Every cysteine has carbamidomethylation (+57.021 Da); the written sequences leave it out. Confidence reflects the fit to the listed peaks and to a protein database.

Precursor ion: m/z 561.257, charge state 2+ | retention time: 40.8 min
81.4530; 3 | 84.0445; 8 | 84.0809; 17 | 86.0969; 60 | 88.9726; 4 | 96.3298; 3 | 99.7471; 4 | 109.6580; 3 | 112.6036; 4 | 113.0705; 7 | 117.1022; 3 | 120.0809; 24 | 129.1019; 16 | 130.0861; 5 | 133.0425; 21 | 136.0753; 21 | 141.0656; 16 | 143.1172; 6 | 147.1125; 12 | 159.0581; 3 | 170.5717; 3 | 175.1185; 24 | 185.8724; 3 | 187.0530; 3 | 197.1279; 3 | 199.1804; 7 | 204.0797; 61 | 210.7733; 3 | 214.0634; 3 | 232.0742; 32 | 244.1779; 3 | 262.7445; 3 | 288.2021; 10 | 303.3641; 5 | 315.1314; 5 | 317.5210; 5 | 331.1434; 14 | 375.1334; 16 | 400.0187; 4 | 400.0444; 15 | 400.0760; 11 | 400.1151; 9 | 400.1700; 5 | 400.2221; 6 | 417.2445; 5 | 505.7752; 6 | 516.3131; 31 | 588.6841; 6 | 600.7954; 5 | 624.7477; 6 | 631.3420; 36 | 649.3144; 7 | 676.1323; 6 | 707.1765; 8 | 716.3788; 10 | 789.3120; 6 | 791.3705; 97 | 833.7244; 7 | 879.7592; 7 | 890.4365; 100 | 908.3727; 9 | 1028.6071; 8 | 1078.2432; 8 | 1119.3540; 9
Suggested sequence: CAVCDVLER (confident)
Modifications: only the fixed ones
Elemental formula: C44H76N14O16S2
Calculated monoisotopic mass: 1120.5005 Da
Intensity explained: 59%
Cleavages seen: 6 of 8
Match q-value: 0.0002
Protein: Ubiquitin-conjugating enzyme E2 Z (G4V774)
Residues: 189-197
Species: Schistosoma mansoni
Neutral mass: 1120.499 Da
Order not shown by the fragments: C1-A2, L7-E8
Matched peaks: {"84.0445": "E-H2O immonium", "86.0969": "L/I immonium", "133.0425": "a1", "175.1185": "y1", "204.0797": "a2", "214.0634": "b2-H2O", "232.0742": "b2", "331.1434": "b3", "375.1334": "internal-VCD", "400.2221": "y3-NH3", "417.2445": "y3", "516.3131": "y4", "631.3420": "y5", "791.3705": "y6", "890.4365": "y7"}

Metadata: The analysed material came from Schistosoma mansoni. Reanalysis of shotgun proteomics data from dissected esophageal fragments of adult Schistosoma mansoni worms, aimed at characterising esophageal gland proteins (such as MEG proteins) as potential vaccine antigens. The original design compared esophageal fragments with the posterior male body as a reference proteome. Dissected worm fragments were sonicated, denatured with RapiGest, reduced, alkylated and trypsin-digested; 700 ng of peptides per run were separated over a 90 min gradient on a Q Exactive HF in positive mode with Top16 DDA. Sample details: material: esophageal fragment of adult worm; time: adult, 45 days after mouse infection. Digestion enzyme: trypsin. Instrument = Q Exactive HF.